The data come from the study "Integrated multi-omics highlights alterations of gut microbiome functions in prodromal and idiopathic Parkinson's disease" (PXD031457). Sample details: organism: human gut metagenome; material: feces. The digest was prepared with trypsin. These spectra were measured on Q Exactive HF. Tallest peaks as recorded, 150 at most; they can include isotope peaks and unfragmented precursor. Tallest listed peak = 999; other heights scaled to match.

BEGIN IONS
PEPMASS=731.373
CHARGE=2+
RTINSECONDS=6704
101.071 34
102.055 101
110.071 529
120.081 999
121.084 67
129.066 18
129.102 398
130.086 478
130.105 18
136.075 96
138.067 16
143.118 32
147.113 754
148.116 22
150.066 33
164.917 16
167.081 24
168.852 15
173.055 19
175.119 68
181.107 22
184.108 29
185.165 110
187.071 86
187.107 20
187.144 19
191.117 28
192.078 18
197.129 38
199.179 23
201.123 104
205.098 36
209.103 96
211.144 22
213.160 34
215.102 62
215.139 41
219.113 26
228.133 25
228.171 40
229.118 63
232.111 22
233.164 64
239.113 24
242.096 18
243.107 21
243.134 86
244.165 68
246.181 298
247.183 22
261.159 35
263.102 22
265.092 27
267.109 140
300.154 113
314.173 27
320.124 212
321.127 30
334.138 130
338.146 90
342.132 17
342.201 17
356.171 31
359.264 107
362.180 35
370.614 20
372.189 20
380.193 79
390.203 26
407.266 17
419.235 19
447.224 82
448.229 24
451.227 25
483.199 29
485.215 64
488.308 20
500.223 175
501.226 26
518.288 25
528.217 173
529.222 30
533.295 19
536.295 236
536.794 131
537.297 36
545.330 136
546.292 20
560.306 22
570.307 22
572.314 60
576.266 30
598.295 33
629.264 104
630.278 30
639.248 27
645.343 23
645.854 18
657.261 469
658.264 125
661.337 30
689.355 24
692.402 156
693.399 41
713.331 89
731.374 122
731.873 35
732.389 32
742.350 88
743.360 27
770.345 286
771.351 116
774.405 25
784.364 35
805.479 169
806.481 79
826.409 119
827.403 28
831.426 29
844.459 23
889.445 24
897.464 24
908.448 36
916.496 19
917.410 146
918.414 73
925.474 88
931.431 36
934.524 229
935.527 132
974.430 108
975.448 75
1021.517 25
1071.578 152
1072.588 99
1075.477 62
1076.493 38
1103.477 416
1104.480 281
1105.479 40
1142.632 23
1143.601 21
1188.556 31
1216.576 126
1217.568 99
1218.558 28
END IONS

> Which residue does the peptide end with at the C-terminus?
Lysine (K)

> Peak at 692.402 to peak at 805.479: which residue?
The spacing comes out at 113.077. That corresponds to leucine or isoleucine (L/I), residue mass 113.084.

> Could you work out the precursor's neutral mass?
Multiplying (m/z − 1.00728) by 2 gives a neutral mass of 1460.731 Da.

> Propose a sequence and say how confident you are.
GDFAHEIFGELVK
Assignment confidence: confident

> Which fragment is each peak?
102.055 imm E, 110.071 imm H, 120.081 imm F, 121.084 imm F M+1, 129.102 y(1)-H2O, 130.086 y(1)-NH3, 130.105 y(1)-H2O M+1, 147.113 y(1), 148.116 y(1) M+1, 173.055 b(2), 181.107 int. AH-CO, 185.165 int. LV-CO, 187.071 int. GE, 191.117 int. FA-CO, 205.098 int. FG, 209.103 int. AH, 213.160 int. LV, 215.139 int. EI-CO, 219.113 int. FA, 228.171 y(2)-H2O, 233.164 int. IF-CO, 239.113 int. HE-CO, 243.134 int. EI, 246.181 y(2), 247.183 y(2) M+1, 261.159 int. IF, 263.102 int. DF, 267.109 int. HE, 300.154 int. GEL, 320.124 b(3), 321.127 b(3) M+1, 334.138 int. DFA, 338.146 int. AHE, 342.201 int. ELV, 356.171 int. FAH, 359.264 y(3), 362.180 int. HEI-H2O, 372.189 int. EIF-H2O, 380.193 int. HEI, 390.203 int. EIF, 447.224 int. EIFG, 448.229 int. EIFG M+1, 451.227 int. AHEI, 485.215 int. FAHE, 488.308 y(4), 500.223 a(5), 501.226 a(5) M+1, 528.217 b(5), 529.222 b(5) M+1, 536.295 y(9)++, 536.794 y(9)++ M+1, 537.297 y(9)++ M+2, 545.330 y(5), 629.264 a(6), 630.278 a(6) M+1, 639.248 b(6)-H2O, 645.343 y(11)++, 645.854 y(11)++ M+1, 657.261 b(6), 658.264 b(6) M+1, 692.402 y(6), 693.399 y(6) M+1, 731.374 precursor++, 731.873 precursor++ M+1, 742.350 a(7), 743.360 a(7) M+1, 770.345 b(7), 771.351 b(7) M+1, 805.479 y(7), 806.481 y(7) M+1, 917.410 b(8), 918.414 b(8) M+1, 934.524 y(8), 935.527 y(8) M+1, 974.430 b(9), 975.448 b(9) M+1, 1071.578 y(9), 1072.588 y(9) M+1, 1075.477 a(10), 1076.493 a(10) M+1, 1103.477 b(10), 1104.480 b(10) M+1, 1105.479 b(10) M+2, 1142.632 y(10), 1188.556 a(11), 1216.576 b(11), 1217.568 b(11) M+1, 1218.558 b(11) M+2

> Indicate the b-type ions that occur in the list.
b2, b3, b5, b6, b7, b8, b9, b10 and b11.

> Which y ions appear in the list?
y1, y2, y3, y4, y5, y6, y7, y8, y9, y10 and y11.